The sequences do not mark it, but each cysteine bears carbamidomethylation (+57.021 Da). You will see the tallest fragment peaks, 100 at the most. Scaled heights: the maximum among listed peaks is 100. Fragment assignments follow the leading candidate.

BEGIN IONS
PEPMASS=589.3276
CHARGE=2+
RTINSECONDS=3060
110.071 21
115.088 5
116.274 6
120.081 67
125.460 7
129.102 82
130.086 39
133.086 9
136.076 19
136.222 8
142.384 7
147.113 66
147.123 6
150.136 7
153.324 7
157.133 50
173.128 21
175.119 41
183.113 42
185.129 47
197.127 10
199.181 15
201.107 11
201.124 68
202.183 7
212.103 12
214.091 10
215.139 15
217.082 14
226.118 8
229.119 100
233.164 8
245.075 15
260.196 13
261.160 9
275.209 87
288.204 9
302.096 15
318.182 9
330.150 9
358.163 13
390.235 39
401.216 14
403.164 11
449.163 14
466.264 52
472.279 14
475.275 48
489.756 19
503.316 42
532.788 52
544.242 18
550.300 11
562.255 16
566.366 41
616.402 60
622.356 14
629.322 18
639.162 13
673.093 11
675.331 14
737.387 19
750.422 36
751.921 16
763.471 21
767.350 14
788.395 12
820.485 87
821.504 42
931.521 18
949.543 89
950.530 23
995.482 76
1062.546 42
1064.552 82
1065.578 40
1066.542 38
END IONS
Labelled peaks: 229.119 b2; 949.543 y8; 820.485 y7; 275.209 y2; 129.102 y1-H2O; 1064.552 y9; 201.124 a2; 120.081 Imm-F; 147.113 y1; 616.402 y5; 532.788 y9²⁺; 466.264 y8-H2O²⁺; 475.275 y8²⁺; 503.316 y4; 130.086 y1-NH3; 390.235 y3; 763.471 y6; 544.242 b5-H2O; 931.521 y8-H2O; 562.255 b5; 302.096 int(DEG); 245.075 int(DE); 217.082 int(DE-CO); 675.331 b6; 358.163 b3; 318.182 int(GFL); 261.160 int(FL); 233.164 int(FL-CO)
Peptide: LDEGFLLDKK, probability 99%
Modifications: none
Elemental formula: C54H88N12O17
Calculated monoisotopic mass: 1176.6390 Da
Mass error: +1.4 ppm
Protein: T-complex protein 1 subunit beta (CCT2, P78371)
Order not shown by the fragments: none

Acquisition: The sample is from Homo sapiens. Frag. method: HCD.